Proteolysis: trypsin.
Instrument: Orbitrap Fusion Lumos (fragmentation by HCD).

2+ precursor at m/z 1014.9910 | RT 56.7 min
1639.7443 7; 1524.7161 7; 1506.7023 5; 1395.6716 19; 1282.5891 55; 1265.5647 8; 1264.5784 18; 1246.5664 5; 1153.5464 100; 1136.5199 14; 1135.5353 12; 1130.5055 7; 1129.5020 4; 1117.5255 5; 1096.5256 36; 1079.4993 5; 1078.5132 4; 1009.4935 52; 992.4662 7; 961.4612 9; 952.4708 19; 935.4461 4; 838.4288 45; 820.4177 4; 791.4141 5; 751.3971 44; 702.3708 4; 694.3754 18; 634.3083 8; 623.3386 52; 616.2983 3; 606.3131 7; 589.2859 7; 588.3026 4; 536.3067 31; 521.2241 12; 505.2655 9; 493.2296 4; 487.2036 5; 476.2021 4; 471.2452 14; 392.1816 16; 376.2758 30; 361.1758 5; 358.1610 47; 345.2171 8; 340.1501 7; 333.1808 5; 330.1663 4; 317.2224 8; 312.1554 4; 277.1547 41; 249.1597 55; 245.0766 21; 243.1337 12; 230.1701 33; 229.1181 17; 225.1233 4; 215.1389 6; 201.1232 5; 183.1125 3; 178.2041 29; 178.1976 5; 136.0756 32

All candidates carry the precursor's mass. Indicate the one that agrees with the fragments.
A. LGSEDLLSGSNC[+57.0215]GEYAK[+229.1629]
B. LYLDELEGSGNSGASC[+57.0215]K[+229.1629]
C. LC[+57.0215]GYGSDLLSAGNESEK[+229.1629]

Result: B, LYLDELEGSGNSGASC[+57.0215]K[+229.1629].

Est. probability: 99%
Peaks accounted for:
- 1153.5464: y10
- 249.1597: a2
- 1282.5891: y11
- 623.3386: y3
- 1009.4935: y8
- 358.1610: LDE internal
- 838.4288: y6
- 751.3971: y5
- 277.1547: b2
- 1096.5256: y9
- 230.1701: whole tag
- 136.0756: immonium Y
- 536.3067: y2
- 376.2758: y1
- 245.0766: DE internal
- 1395.6716: y12
- 952.4708: y7
- 694.3754: y4
- 1264.5784: y11-H2O
- 229.1181: LD internal
- 392.1816: YLD internal
- 471.2452: LDEL internal
- 1136.5199: y10-NH3
- 1135.5353: y10-H2O
- 521.2241: YLDE internal
- 243.1337: EL internal
- 505.2655: b4
- 634.3083: b5
- 1265.5647: y11-NH3
- 606.3131: y3-NH3
- 992.4662: y8-NH3
- 1639.7443: y14
- 340.1501: LDE-H2O internal
- 1524.7161: y13
- 215.1389: EL-CO internal
- 487.2036: DELE internal
- 1079.4993: y9-NH3
- 1506.7023: y13-H2O
- 201.1232: LD-CO internal
- 1078.5132: y9-H2O
- 820.4177: y6-H2O
- 935.4461: y7-NH3
- 225.1233: EL-H2O internal
- 616.2983: b5-H2O